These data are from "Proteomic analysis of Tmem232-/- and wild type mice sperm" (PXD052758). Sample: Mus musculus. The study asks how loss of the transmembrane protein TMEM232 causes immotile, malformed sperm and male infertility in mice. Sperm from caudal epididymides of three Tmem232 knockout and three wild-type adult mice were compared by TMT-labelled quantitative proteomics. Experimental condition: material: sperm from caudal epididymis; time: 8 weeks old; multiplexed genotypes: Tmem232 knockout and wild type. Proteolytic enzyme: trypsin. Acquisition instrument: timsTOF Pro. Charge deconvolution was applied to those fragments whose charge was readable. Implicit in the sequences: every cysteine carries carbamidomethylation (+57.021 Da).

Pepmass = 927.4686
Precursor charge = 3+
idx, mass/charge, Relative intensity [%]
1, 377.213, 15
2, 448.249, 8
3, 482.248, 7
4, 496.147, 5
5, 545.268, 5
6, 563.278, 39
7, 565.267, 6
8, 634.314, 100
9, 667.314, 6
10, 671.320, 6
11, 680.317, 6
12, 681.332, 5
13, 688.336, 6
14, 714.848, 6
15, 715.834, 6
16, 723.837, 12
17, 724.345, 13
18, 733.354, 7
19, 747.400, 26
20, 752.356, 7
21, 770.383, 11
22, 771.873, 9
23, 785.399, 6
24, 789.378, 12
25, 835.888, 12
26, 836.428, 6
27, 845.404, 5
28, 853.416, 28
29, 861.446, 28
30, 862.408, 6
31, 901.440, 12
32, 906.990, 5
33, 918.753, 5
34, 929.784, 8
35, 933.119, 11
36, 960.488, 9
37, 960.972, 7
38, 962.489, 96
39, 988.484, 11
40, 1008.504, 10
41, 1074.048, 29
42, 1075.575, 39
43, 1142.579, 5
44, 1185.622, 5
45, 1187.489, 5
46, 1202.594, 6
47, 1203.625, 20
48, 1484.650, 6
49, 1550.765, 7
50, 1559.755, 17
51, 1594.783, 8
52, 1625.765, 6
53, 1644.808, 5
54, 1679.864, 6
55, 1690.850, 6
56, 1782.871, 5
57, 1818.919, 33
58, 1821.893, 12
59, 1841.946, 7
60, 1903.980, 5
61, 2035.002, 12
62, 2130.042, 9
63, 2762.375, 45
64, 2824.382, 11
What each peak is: {"377.213": "y3", "448.249": "y4", "563.278": "y5", "634.314": "y6", "747.400": "y7", "861.446": "y8", "962.489": "y9", "1075.575": "y10", "1203.625": "y11", "770.383": "b7", "988.484": "b9", "789.378": "b15++", "853.416": "b16++", "1818.919": "b17", "960.488": "b18++", "1074.048": "b20++", "1202.594": "b23++", "545.268": "y5-H2O", "1185.622": "y11-H2O", "680.317": "b13-H2O++", "723.837": "b14-H2O++", "1559.755": "b15-H2O", "901.440": "b17-NH3++", "1008.504": "b19-H2O++", "2130.042": "b20-NH3", "724.345": "b14-H2O++ iso1"}
Ranked matches:
* FAAEHTIFASNTSSLQITNIAN[Deamidated]ATTR, strong
Modified residues: deamidation on N22
Chemical formula: C120H190N34O42
Mass error: +2.3 ppm
Cleavages seen: 11 of 25
Source protein: Hydroxyacyl-coenzyme A dehydrogenase, mitochondrial (Hadh, Q61425)
Location: 137-162
Protein's organism: Mus musculus
Measured neutral mass: 2779.384 Da
Order taken from the database: F1-I7, F8-A9, S10-L15, T24-R26